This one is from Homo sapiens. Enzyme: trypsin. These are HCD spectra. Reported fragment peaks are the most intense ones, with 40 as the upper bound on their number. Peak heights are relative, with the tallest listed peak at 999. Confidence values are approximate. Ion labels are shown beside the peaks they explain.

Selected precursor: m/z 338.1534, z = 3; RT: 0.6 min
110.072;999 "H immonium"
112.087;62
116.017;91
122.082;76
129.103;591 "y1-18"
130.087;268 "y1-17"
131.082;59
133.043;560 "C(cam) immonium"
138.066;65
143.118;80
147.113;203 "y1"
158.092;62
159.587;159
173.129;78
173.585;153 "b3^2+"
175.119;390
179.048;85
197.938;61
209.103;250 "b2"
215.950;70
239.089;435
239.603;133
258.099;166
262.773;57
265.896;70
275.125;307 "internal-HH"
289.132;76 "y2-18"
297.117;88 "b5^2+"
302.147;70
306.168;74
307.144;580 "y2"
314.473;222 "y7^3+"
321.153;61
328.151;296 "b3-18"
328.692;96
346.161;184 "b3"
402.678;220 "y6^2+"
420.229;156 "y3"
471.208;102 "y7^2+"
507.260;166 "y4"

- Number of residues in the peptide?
  It has 8 residues.

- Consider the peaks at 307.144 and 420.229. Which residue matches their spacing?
  A residue mass of 113.084, that of leucine or isoleucine (L/I), matches the observed gap of 113.085.

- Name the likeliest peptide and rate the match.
  1) AHHC[Carbamidomethyl]SIC[Carbamidomethyl]K (prob. 0.99)